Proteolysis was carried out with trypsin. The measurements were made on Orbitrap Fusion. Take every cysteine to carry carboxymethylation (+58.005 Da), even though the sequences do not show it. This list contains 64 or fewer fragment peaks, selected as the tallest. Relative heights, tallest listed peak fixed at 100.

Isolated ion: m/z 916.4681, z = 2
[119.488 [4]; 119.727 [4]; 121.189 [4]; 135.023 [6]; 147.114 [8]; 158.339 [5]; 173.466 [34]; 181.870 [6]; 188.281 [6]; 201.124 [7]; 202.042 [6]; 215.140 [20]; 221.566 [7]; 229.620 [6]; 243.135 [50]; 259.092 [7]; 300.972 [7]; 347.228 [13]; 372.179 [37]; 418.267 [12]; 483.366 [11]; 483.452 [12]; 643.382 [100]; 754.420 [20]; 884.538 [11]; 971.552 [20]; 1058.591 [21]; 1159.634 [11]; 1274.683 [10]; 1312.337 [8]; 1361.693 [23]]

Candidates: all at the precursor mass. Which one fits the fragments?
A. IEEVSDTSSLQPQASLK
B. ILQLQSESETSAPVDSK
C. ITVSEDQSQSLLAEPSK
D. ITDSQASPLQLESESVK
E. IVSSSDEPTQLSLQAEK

Answer: A, IEEVSDTSSLQPQASLK. Totals of matched b and y ions: 11 for A, 1 for B, 2 for C, 2 for D and 1 for E.

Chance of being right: 99%
Annotated peaks: y6+ (643.38); b2+ (243.14); b3+ (372.18); y13+ (1361.69); y10+ (1058.59); y7-NH3+ (754.42); a2+ (215.14); y9+ (971.55); y3+ (347.23); y4+ (418.27); y11+ (1159.63); y12+ (1274.68); y1+ (147.11); SL internal (201.12); EE internal (259.09)